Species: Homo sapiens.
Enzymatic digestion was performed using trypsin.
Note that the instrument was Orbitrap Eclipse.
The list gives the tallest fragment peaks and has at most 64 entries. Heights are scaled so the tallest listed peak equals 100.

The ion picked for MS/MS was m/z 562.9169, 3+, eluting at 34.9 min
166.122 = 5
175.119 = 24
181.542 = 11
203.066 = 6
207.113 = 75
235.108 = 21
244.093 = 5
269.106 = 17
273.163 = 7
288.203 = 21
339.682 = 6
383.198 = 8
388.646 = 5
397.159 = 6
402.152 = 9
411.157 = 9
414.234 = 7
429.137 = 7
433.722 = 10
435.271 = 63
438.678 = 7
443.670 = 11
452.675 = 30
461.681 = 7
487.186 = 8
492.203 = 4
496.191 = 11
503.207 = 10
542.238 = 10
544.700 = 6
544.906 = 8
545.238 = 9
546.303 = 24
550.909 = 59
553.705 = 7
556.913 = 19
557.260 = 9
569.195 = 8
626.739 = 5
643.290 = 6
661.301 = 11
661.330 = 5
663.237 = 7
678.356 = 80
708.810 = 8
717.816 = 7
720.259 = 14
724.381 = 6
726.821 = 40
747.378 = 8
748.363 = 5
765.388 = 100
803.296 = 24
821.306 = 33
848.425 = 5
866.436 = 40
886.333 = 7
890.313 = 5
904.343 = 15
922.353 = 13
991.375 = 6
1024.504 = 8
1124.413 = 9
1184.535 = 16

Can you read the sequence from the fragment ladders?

The precursor at m/z 562.9169 with charge 3+ has a neutral mass of 1685.729 Da.

y ions, from the C-terminus, starting at water plus a proton (19.018):
y1 175.119: +156.101 = R
y2 288.203: +113.084 = L/I
y3 435.271: +147.068 = F
y5 678.356: +243.085 = perhaps D + Q, or E + N, or G + W (order unknown)
y6 765.388: +87.032 = S
y7 866.436: +101.048 = T
y9 1024.504: +158.068 = perhaps A + S, or G + T (order unknown)
y10 1184.535: +160.031 = C(+57.02)
The gap from the last y ion to the whole peptide (MH+) is 502.20, which corresponds to a stretch that the mass alone does not identify

b series, N-terminal end first, starting from the mass of a proton (1.007):
b2 235.108: +234.101 = perhaps A + Y, or F + S, or H + P (order unknown)
b4 503.207: +268.099 = perhaps H + M (order unknown)
b5 663.237: +160.030 = C(+57.02)
b6 720.259: +57.022 = G
b7 821.306: +101.047 = T
b8 922.353: +101.047 = T
b10 1124.413: +202.060 = perhaps A + M, or D + S (order unknown)

b 1124.413 plus y 678.356 differs from the neutral mass plus two protons by 115.03 = D
b 1124.413 plus y 435.271 differs from the neutral mass plus two protons by 128.06 = Q

Result: [gap 234.101][gap 268.099]C(cam)GTTSDQFLR, incomplete where a mass is shown. Leu and Ile weigh the same, so both are written L.

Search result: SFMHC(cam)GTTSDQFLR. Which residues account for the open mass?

234.101 Da is SF, whose residues add up to 234.100.
268.099 Da is MH, whose residues add up to 268.099.
The peptide's calculated mass is 1685.729 Da.

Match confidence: 0.99
Assigned peaks:
175.119  y_1
203.066  internal-SD
207.113  a_2
235.108  b_2
244.093  internal-DQ
269.106  internal-MH
288.203  y_2
339.682  y_5++
383.198  y_6++
402.152  b_7-H2O++
411.157  b_7++
429.137  internal-MHC(cam)
433.722  y_7++
435.271  y_3
452.675  b_8-H2O++
461.681  b_8++
496.191  b_9-H2O++
503.207  b_4
546.303  y_4-NH3
553.705  b_10-H2O++
556.913  parent-H2O+++
626.739  b_11++
661.301  y_11++
661.330  y_5-NH3
663.237  b_5
678.356  y_5
717.816  y_12-H2O++
720.259  b_6
726.821  y_12++
747.378  y_6-H2O
748.363  y_6-NH3
765.388  y_6
803.296  b_7-H2O
821.306  b_7
848.425  y_7-H2O
866.436  y_7
904.343  b_8-H2O
922.353  b_8
991.375  b_9-H2O
1024.504  y_9
1124.413  b_10
1184.535  y_10